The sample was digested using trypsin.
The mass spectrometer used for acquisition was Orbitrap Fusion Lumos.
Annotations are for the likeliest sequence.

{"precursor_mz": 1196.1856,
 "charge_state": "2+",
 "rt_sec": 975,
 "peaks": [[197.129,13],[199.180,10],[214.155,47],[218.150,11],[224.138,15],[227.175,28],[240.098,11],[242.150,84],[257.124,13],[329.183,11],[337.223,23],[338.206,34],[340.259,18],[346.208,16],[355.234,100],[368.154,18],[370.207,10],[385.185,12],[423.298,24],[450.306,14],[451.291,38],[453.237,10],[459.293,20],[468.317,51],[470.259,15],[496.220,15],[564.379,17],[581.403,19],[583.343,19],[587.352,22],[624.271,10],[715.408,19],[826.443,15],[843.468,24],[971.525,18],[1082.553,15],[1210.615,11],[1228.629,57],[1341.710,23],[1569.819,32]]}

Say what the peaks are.
218.15	y2
346.21	y3
459.29	y4
587.35	y5
715.41	y6
843.47	y7
971.53	y8
1228.63	y10
1341.71	y11
1569.82	y13
242.15	b2
355.23	b3
468.32	b4
581.40	b5
329.18	y3-NH3
826.44	y7-NH3
1082.55	y9-NH3
1210.62	y10-H2O
224.14	b2-H2O
337.22	b3-H2O
338.21	b3-NH3
450.31	b4-H2O
451.29	b4-NH3
564.38	b5-NH3
214.16	a2
199.18	internal-IL-CO
227.18	internal-IL
257.12	internal-QQ
340.26	internal-ILL
370.21	internal-QQL
385.19	internal-QQQ
470.26	internal-LQLD

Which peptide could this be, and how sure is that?
QILLLQLDLIEQQQQQLQAK
Chance of being right: 99%

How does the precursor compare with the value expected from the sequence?
Calculated m/z 1196.1839 implies an error of +1.4 ppm.

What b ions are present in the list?
b2, b3, b4 and b5.

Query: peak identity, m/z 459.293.
The ion observed at m/z 459.293 is y4. It represents the last 4 residues (LQAK), charge 1+.